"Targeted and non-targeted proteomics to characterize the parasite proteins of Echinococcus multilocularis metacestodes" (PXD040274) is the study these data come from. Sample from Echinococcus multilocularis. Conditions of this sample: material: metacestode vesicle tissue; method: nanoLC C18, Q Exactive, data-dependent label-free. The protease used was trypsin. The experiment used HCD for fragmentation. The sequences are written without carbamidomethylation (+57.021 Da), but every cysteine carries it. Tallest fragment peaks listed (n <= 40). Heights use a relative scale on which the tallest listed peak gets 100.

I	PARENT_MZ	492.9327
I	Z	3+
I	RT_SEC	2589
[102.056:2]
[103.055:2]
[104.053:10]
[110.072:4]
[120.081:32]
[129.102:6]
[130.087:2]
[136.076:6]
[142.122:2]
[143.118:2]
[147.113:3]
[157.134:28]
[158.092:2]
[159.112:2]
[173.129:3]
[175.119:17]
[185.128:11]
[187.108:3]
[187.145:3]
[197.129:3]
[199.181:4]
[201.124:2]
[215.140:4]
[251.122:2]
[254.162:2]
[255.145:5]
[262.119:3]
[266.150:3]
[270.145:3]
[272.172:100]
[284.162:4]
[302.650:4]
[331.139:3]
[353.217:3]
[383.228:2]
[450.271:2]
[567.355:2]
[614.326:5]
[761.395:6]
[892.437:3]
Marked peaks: {"y1 +R": 175.12, "y2 +P": 272.17, "y5 +NLD": 614.33, "y6 +F": 761.40, "y7 +M": 892.44, "b2 +AI": 185.13, "y1-17": 158.09, "y2-18": 254.16, "y2-17": 255.15, "b6-18": 567.36, "a2": 157.13, "int(SV-28)": 159.11, "int(SV)": 187.11, "int(LT-28)": 187.15, "int(LT-18)": 197.13, "int(LT)": 215.14, "int(FN)": 262.12, "immonium M": 104.05, "immonium F": 120.08}
Candidate peptides:
  AILTSVMFNLDPR | 0.99
Mods: none; Calculated monoisotopic mass: 1475.7806 Da; Mass error: -3.0 ppm; Intensity explained: 79%; Bond coverage: 6 of 12; Organism: Echinococcus multilocularis; Precursor neutral mass: 1475.776 Da